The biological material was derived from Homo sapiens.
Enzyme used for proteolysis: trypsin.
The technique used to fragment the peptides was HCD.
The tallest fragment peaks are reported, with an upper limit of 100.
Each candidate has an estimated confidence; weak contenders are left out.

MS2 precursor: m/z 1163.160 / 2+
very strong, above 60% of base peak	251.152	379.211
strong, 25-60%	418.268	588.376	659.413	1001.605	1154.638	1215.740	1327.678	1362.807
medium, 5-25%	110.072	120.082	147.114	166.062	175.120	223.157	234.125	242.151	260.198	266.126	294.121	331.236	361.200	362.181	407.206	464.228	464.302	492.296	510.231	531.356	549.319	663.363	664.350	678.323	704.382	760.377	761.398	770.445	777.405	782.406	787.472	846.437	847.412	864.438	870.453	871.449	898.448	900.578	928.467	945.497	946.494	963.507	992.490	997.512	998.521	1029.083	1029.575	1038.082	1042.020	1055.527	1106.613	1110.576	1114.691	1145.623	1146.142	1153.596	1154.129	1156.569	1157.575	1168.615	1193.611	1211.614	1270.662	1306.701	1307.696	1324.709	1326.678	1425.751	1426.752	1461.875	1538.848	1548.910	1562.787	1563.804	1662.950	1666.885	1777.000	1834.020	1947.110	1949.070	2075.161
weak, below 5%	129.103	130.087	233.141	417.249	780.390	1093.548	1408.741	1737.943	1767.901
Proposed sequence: LHQLGNNSVFTLTLQAGLSAIK, secure
Mods: none
Elemental formula: C104H173N29O31
Calculated mass: 2324.2852 Da
Intensity explained: 70%
Protein: E3 ubiquitin-protein transferase MAEA (MAEA, Q7L5Y9)
Location: 277-298
Taxon: Homo sapiens
Order not shown by the fragments: none
Matched peaks: y1 +K = 147.114; y2 +I = 260.198; y3 +A = 331.236; y4 +S = 418.268; y5 +L = 531.356; y6 +G = 588.376; y7 +A = 659.413; y8 +Q = 787.472; y10 +TL = 1001.605; y11 +L = 1114.691; y12 +T = 1215.740; y13 +F = 1362.807; y14 +V = 1461.875; y15 +S = 1548.910; y16 +N = 1662.950; y17 +N = 1777.000; y18 +G = 1834.020; y19 +L = 1947.110; y20 +Q = 2075.161; y20²⁺ = 1038.082; y21²⁺ +H = 1106.613; b2 +LH = 251.152; b3 +Q = 379.211; b4 +L = 492.296; b5 +G = 549.319; b6 +N = 663.363; b7 +N = 777.405; b8 +S = 864.438; b9 +V = 963.507; b10 +F = 1110.576; b11 +T = 1211.614; b12 +L = 1324.709; b13 +T = 1425.751; b14 +L = 1538.848; b16 +QA = 1737.943; y1-H2O = 129.103; y1-NH3 = 130.087; y8-NH3 = 770.445; y20-H2O²⁺ = 1029.083; y20-NH3²⁺ = 1029.575; b2-H2O = 233.141; b3-H2O = 361.200; b3-NH3 = 362.181; b7-NH3 = 760.377; b8-NH3 = 847.412; b9-H2O = 945.497; b10-NH3 = 1093.548; b11-H2O = 1193.611; b12-H2O = 1306.701; b13-NH3 = 1408.741; b13-H2O²⁺ = 704.382; a2 = 223.157; a4 = 464.302; parent-NH3²⁺ = 1154.638; int(HQ) = 266.126; imm H = 110.072; imm F = 120.082; b9-H2O 13C = 946.494; b12-H2O 13C = 1307.696; b13 13C = 1426.752
Apparently also in the isolation window: IQVSEGFHVGLTFQSFEIER, 2+, precursor 1162.10. Ions: y1 = 175.120; b2 = 242.151; y3 = 417.249; y6 = 780.390; b8 = 898.448; b9 = 997.512; y8 = 1055.527; y9 = 1156.569; y11 = 1326.678